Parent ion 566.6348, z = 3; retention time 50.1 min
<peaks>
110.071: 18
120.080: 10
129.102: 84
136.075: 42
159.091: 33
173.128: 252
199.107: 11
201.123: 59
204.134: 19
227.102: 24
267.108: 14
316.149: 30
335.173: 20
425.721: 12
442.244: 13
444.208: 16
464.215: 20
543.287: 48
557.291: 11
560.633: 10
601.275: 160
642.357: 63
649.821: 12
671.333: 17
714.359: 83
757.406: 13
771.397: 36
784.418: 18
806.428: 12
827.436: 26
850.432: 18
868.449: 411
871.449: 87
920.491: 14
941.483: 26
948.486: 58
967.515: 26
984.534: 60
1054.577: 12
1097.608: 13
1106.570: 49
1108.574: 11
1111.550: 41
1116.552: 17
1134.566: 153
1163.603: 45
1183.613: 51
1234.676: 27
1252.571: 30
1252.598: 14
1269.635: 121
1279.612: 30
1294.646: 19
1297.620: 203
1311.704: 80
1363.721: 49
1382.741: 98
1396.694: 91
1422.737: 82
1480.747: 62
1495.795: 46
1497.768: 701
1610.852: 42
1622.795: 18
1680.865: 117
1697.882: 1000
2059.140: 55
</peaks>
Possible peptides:
* SIDAKELNILHEMKG	very high
PTMs: none; Molecular formula: C73H124N20O24S; Explained intensity: 59%; Protein: Integrin subunit alpha 4 (ITGA4, F1MEF6); Protein positions: 285-299; Taxon: Bos taurus; Order not shown by the fragments: K14-G15
Marked peaks: {"1697.882": "parent", "1497.768": "y13", "173.128": "a2", "601.275": "y5", "1382.741": "y12", "871.449": "b8", "714.359": "y6", "1311.704": "y11", "1480.747": "y13-NH3", "984.534": "b9", "201.123": "b2", "1183.613": "y10", "1363.721": "b12", "1610.852": "y14", "316.149": "b3", "1234.676": "b11", "827.436": "y7", "941.483": "y8", "967.515": "b9-NH3", "335.173": "y3", "464.215": "y4", "204.134": "y2", "110.071": "imm(H)", "444.208": "internal DAKE", "757.406": "b7", "1097.608": "b10", "1054.577": "y9", "560.633": "parent-H2O+++"}

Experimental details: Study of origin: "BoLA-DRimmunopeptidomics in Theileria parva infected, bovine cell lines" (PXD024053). The sample was taken from Bos taurus. Measurement was carried out with no protease digestion.